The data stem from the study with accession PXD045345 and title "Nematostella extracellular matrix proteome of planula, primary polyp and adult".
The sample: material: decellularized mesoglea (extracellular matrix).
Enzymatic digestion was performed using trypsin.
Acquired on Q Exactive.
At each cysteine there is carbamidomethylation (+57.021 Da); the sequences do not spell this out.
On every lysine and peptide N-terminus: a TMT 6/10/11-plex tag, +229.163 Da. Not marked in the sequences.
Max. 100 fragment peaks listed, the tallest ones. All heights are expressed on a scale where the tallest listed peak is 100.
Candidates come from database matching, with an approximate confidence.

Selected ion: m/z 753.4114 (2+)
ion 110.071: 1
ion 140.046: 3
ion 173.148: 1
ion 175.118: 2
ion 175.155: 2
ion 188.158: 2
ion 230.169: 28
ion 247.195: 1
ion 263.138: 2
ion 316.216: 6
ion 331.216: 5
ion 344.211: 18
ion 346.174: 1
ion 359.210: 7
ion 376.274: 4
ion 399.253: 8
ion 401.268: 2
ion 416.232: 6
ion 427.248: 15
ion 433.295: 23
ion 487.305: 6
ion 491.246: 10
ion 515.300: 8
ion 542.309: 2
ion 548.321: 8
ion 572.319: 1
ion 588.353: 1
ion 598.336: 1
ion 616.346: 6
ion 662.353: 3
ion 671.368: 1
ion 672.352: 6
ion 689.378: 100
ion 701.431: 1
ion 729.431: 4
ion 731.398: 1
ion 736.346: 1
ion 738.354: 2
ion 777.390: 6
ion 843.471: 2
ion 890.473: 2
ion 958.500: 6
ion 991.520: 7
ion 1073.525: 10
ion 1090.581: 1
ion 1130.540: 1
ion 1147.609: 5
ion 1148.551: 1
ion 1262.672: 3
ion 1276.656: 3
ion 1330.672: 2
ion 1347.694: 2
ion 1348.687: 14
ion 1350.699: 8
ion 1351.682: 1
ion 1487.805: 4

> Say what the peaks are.
| m/z | ion |
|---|---|
| 376.274 | y1+ +K |
| 433.295 | y2+ +G |
| 548.321 | y3+ +D |
| 777.390 | y5+ +ND |
| 890.473 | y6+ +I |
| 991.520 | y7+ +T |
| 1090.581 | y8+ +V |
| 1147.609 | y9+ +G |
| 359.210 | b1+ +E |
| 416.232 | b2+ +G |
| 515.300 | b3+ +V |
| 616.346 | b4+ +T |
| 729.431 | b5+ +I |
| 843.471 | b6+ +N |
| 958.500 | b7+ +D |
| 1073.525 | b8+ +D |
| 1130.540 | b9+ +G |
| 598.336 | b4-H2O+ |
| 331.216 | a1+ |
| 487.305 | a3+ |
| 588.353 | a4+ |
| 701.431 | a5+ |
| 230.169 | whole tag |

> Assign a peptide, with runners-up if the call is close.
EGVTINDDGK, high

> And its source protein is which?
FAS1 domain-containing protein (NEMVEDRAFT_v1g170371, A7SGF7), residues 213 to 222.

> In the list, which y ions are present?
y1, y2, y3, y5, y6, y7, y8 and y9.